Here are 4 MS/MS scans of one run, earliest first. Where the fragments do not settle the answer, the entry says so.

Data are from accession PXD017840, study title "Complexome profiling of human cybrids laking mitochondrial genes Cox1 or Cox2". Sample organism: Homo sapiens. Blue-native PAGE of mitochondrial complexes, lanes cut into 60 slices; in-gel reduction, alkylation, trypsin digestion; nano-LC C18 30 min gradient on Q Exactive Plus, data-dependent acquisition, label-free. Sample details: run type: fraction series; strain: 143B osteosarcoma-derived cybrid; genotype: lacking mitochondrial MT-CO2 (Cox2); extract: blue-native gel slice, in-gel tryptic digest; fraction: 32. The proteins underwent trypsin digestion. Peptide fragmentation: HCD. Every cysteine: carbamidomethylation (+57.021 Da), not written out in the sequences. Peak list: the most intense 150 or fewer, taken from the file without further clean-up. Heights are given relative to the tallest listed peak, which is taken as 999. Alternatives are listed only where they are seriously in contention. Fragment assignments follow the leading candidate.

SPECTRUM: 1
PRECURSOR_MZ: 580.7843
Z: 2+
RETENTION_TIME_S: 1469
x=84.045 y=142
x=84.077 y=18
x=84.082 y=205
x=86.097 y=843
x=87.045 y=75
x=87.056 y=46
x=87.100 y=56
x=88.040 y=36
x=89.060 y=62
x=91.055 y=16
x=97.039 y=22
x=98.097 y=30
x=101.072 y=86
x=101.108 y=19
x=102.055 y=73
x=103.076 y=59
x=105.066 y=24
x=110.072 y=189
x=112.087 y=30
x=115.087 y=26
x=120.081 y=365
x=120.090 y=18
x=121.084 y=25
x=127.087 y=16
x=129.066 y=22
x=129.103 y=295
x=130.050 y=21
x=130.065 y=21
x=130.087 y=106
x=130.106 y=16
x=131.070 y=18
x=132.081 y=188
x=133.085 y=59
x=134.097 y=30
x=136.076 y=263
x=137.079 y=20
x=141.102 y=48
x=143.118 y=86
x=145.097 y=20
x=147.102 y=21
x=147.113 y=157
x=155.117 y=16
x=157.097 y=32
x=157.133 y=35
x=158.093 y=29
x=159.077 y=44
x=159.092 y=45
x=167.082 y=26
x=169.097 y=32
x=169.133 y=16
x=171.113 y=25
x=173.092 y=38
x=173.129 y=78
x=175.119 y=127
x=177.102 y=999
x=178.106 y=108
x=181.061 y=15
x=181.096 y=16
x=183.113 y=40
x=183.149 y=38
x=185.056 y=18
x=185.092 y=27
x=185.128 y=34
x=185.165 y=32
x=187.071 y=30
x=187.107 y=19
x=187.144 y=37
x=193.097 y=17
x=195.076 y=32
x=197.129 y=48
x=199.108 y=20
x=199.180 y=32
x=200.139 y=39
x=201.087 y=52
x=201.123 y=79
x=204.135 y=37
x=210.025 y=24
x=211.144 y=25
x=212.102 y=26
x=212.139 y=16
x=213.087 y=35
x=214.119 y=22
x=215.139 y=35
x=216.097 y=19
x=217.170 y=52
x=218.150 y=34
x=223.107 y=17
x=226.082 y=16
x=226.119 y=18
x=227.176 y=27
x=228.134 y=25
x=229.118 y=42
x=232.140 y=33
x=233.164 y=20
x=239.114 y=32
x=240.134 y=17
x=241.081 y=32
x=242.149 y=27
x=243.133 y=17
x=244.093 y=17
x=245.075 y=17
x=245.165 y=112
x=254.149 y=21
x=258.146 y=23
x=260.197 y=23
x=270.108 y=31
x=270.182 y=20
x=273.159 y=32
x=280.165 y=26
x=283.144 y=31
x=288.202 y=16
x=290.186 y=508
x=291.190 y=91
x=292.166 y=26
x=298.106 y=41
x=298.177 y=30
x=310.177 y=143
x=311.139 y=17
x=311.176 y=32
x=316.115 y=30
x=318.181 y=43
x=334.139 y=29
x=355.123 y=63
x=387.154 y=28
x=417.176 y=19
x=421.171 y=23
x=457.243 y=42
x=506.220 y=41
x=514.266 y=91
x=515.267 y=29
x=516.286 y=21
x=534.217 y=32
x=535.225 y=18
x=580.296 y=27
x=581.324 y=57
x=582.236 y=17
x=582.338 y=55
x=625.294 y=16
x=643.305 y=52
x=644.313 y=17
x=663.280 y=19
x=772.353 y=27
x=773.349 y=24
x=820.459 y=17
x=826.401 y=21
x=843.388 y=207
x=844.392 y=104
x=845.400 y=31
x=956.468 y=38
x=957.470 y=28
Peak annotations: no ion series assigned
Peptide candidates: none found

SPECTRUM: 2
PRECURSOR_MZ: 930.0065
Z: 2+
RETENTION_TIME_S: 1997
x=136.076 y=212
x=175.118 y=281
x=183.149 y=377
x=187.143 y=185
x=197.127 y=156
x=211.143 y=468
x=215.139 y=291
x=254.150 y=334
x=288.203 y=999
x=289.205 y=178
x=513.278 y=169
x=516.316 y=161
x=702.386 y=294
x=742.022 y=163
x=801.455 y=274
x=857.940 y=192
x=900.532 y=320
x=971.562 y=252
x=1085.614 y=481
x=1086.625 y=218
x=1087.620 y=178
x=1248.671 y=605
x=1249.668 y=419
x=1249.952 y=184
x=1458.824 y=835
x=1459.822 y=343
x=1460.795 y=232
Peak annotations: y1 at 175.118; y2 at 288.203; y4 at 516.316; y5 at 702.386; y6 at 801.455; y7 at 900.532; y8 at 971.562; y9 at 1085.614; y10 at 1248.671; y12 at 1458.824; b2 at 215.139; b2-H2O at 197.127; b3-H2O at 254.150; a2 at 187.143; int(PL-CO) at 183.149; int(PL) at 211.143; immonium Y at 136.076; y2 isotope at 289.205; y9 isotope at 1086.625; y9 2nd isotope at 1087.620; y10 isotope at 1249.668; y12 isotope at 1459.822
Peptide candidates:
* ITGEPLYNAVVWLDLR (0.90)
* LTGEPLYNAVVWLDLR (0.10)
Formula: C87H135N21O24; Precursor mass error: -0.2 ppm; Matched intensity: 89%

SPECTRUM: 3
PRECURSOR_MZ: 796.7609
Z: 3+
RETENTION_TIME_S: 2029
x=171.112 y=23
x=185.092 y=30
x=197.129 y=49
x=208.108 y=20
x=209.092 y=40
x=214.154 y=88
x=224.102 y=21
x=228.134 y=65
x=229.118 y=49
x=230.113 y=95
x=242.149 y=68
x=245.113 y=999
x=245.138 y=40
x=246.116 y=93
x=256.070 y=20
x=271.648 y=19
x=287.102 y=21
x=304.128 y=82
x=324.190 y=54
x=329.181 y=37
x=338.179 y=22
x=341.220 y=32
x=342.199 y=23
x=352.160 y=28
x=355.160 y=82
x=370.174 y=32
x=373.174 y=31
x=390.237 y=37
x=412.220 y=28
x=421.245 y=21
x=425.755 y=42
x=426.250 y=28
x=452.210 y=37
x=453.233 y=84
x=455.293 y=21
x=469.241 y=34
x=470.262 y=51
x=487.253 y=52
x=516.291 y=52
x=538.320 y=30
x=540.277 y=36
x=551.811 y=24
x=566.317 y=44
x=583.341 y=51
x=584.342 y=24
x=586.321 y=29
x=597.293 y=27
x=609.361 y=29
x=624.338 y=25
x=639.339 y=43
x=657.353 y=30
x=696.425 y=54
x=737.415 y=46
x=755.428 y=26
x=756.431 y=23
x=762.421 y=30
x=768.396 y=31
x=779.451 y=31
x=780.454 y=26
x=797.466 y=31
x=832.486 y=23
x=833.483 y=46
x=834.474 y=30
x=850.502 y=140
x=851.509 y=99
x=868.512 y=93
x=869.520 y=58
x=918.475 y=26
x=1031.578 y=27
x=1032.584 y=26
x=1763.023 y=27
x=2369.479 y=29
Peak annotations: y2 at 245.113; y3 at 373.174; b2 at 242.149; b3 at 341.220; b4 at 470.262; b5 at 583.341; b6 at 696.425; b8 at 868.512; b9 at 1031.578; y3-H2O at 355.160; b3-NH3 at 324.190; b4-NH3 at 453.233; b5-NH3 at 566.317; b7-H2O at 779.451; b8-H2O at 850.502; a2 at 214.154; int(AV) at 171.112; int(QV) at 228.134; int(VE) at 229.118; int(TQ) at 230.113; int(TQV) at 329.181; int(IVE) at 342.199; y2 isotope at 246.116; b5 isotope at 584.342; b7-H2O isotope at 780.454; b8-H2O isotope at 851.509; b8 isotope at 869.520; b9 isotope at 1032.584
Peptide candidates:
* QIVEILTAYASAVGIGTTQVQPE (0.90)
Formula: C106H174N26O36; Precursor mass error: +1.0 ppm; Matched intensity: 64%; Taxon: Homo sapiens

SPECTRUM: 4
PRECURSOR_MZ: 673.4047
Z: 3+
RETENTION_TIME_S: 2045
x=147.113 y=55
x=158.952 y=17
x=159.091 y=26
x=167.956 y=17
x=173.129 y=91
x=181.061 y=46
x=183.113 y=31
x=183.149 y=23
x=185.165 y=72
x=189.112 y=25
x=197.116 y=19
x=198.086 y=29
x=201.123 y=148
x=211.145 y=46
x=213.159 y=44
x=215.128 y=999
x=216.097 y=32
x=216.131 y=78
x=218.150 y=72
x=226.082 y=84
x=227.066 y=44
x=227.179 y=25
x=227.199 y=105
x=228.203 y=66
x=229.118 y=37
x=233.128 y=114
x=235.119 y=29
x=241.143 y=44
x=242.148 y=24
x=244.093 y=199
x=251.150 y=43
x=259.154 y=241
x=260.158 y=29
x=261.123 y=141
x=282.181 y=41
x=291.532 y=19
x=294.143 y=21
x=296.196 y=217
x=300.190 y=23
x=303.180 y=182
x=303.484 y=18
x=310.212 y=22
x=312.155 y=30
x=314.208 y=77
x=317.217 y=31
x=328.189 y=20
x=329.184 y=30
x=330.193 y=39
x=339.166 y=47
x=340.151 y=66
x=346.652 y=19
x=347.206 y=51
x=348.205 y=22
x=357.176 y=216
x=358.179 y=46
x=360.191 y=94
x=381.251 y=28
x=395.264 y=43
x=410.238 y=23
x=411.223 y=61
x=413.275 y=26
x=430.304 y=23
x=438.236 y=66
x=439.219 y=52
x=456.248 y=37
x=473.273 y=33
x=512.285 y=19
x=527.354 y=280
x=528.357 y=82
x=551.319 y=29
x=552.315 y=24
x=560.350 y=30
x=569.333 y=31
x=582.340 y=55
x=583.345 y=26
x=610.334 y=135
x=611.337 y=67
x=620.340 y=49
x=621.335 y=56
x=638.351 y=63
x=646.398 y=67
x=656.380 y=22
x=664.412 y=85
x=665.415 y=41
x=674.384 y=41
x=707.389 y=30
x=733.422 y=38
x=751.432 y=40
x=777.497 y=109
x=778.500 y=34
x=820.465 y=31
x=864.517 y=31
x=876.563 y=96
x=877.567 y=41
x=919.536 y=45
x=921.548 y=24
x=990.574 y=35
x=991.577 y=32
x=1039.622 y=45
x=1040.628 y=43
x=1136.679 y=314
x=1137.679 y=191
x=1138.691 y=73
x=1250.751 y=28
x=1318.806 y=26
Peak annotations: y1 at 147.113; y2 at 218.150; y3 at 317.217; y4 at 430.304; y5 at 527.354; y6 at 664.412; y7 at 777.497; y8 at 876.563; y9 at 1039.622; y10 at 1136.679; b2 at 244.093; b3 at 357.176; b4 at 456.248; b5 at 569.333; y2-NH3 at 201.123; y3-NH3 at 300.190; y4-NH3 at 413.275; b2-H2O at 226.082; b2-NH3 at 227.066; b3-H2O at 339.166; b3-NH3 at 340.151; b4-H2O at 438.236; b4-NH3 at 439.219; b5-H2O at 551.319; b6-H2O at 638.351; b7-H2O at 751.432; b8-H2O at 864.517; a2 at 216.097; a3 at 329.184; int(ISL-H2O) at 296.196; int(PLV) at 310.212; int(ISL) at 314.208; int(LHP) at 348.205; int(PYV) at 360.191; int(PLVA) at 381.251; int(LPYV) at 473.273; int(PYVLH) at 610.334; int(PYVLHP) at 707.389; b3 isotope at 358.179; y5 isotope at 528.357; int(PYVLH) isotope at 611.337; y6 isotope at 665.415; y7 isotope at 778.500; y8 isotope at 877.567; y9 isotope at 1040.628; y10 isotope at 1137.679; y10 2nd isotope at 1138.691
Peptide candidates:
* QDLVISLLPYVLHPLVAK (0.99)
Formula: C97H160N22O24; Precursor mass error: -2.6 ppm; Matched intensity: 50%; Taxon: Homo sapiens